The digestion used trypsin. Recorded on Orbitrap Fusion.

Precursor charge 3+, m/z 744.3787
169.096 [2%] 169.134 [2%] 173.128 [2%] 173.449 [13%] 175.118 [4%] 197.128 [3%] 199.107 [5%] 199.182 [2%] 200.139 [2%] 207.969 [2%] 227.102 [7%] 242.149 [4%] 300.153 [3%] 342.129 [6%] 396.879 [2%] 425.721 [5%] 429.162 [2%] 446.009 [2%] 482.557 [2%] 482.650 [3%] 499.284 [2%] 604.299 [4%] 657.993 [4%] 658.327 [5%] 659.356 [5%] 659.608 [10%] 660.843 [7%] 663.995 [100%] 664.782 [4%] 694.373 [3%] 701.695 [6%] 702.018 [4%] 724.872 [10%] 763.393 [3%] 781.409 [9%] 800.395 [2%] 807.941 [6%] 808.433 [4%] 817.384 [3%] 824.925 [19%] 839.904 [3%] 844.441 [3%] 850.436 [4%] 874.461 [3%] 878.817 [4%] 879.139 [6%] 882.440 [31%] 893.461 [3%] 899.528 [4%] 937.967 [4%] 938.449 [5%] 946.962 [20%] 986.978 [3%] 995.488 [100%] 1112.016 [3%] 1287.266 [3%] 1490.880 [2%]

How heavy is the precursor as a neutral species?
In daltons, 2230.114, from (m/z − 1.00728) × 3.

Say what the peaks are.
y1 175.12; y7 850.44; y7^2 425.72; y10^2 604.30; y11^2 660.84; y12^2 724.87; y13^2 781.41; y14^2 824.93; y15^2 882.44; y16^2 946.96; y17^2 995.49; y17^3 664.00; b3 242.15; y16-18^2 937.97; y16-17^2 938.45; y17-17^2 986.98; int. PE-28 199.11; int. PE 227.10; int. PED 342.13; int. PEDS 429.16

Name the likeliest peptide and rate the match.
AGLPEDSLQLIEDTSRETTR (confidence 0.99)